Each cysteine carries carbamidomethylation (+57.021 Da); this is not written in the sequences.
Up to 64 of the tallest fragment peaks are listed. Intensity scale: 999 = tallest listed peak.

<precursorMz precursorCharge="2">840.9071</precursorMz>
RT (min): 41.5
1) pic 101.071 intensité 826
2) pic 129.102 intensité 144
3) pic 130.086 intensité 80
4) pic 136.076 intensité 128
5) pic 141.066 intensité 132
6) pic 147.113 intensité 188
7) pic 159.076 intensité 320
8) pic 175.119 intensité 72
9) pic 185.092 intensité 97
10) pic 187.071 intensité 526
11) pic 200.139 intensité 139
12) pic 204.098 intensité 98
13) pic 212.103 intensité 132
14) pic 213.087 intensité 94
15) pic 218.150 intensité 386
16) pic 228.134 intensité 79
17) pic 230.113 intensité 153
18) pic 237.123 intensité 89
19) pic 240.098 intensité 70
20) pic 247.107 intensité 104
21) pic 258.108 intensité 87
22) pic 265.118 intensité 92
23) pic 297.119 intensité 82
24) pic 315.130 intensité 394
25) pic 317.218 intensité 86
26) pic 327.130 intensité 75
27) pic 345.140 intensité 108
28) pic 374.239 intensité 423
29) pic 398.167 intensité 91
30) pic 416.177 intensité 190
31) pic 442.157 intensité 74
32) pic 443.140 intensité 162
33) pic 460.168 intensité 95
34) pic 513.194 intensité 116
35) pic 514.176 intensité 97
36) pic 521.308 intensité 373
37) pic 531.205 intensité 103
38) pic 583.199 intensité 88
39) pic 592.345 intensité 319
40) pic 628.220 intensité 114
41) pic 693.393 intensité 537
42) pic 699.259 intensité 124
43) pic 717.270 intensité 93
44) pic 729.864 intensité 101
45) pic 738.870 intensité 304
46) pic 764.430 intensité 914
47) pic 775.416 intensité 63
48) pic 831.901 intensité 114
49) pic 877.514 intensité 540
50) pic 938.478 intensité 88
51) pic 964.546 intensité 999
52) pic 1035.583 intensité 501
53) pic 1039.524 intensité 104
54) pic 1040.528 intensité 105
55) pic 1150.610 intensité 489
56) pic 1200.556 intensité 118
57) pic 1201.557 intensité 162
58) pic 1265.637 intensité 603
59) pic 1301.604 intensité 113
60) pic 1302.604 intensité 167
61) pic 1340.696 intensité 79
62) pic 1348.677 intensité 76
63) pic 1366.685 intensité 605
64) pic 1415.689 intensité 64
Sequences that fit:
1) GEQTDDASLATAFGVAK	99%
Monoisotopic mass: 1679.8002 Da
Matched intensity: 83%
Backbone bonds with an ion: 15 of 16
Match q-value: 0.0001
From protein: 3-hydroxyacyl-CoA dehydrogenase (C0Q91_04775, D6AWF3)
Peak identities:
1) pic 101.071 intensité 826 (Q immonium)
2) pic 129.102 intensité 144 (y1-H2O)
3) pic 130.086 intensité 80 (y1-NH3)
4) pic 136.076 intensité 128 (none)
5) pic 141.066 intensité 132 (none)
6) pic 147.113 intensité 188 (y1)
7) pic 159.076 intensité 320 (a2)
8) pic 175.119 intensité 72 (none)
9) pic 185.092 intensité 97 (none)
10) pic 187.071 intensité 526 (b2)
11) pic 200.139 intensité 139 (y2-H2O)
12) pic 204.098 intensité 98 (none)
13) pic 212.103 intensité 132 (internal-QT-H2O)
14) pic 213.087 intensité 94 (none)
15) pic 218.150 intensité 386 (y2)
16) pic 228.134 intensité 79 (internal-GVA)
17) pic 230.113 intensité 153 (internal-QT)
18) pic 237.123 intensité 89 (none)
19) pic 240.098 intensité 70 (internal-EQ-H2O)
20) pic 247.107 intensité 104 (none)
21) pic 258.108 intensité 87 (internal-EQ)
22) pic 265.118 intensité 92 (none)
23) pic 297.119 intensité 82 (b3-H2O)
24) pic 315.130 intensité 394 (b3)
25) pic 317.218 intensité 86 (y3)
26) pic 327.130 intensité 75 (internal-QTD-H2O)
27) pic 345.140 intensité 108 (internal-QTD)
28) pic 374.239 intensité 423 (y4)
29) pic 398.167 intensité 91 (b4-H2O)
30) pic 416.177 intensité 190 (b4)
31) pic 442.157 intensité 74 (none)
32) pic 443.140 intensité 162 (none)
33) pic 460.168 intensité 95 (internal-QTDD)
34) pic 513.194 intensité 116 (b5-H2O)
35) pic 514.176 intensité 97 (b5-NH3)
36) pic 521.308 intensité 373 (y5)
37) pic 531.205 intensité 103 (b5)
38) pic 583.199 intensité 88 (none)
39) pic 592.345 intensité 319 (y6)
40) pic 628.220 intensité 114 (b6-H2O)
41) pic 693.393 intensité 537 (y7)
42) pic 699.259 intensité 124 (b7-H2O)
43) pic 717.270 intensité 93 (b7)
44) pic 729.864 intensité 101 (none)
45) pic 738.870 intensité 304 (y15-H2O^2+)
46) pic 764.430 intensité 914 (y8)
47) pic 775.416 intensité 63 (none)
48) pic 831.901 intensité 114 (parent-H2O^2+)
49) pic 877.514 intensité 540 (y9)
50) pic 938.478 intensité 88 (none)
51) pic 964.546 intensité 999 (y10)
52) pic 1035.583 intensité 501 (y11)
53) pic 1039.524 intensité 104 (none)
54) pic 1040.528 intensité 105 (none)
55) pic 1150.610 intensité 489 (y12)
56) pic 1200.556 intensité 118 (none)
57) pic 1201.557 intensité 162 (none)
58) pic 1265.637 intensité 603 (y13)
59) pic 1301.604 intensité 113 (none)
60) pic 1302.604 intensité 167 (none)
61) pic 1340.696 intensité 79 (none)
62) pic 1348.677 intensité 76 (y14-H2O)
63) pic 1366.685 intensité 605 (y14)
64) pic 1415.689 intensité 64 (none)

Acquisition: Digested with trypsin. For these measurements the instrument was Orbitrap Exploris 480 and fragmentation was done by HCD.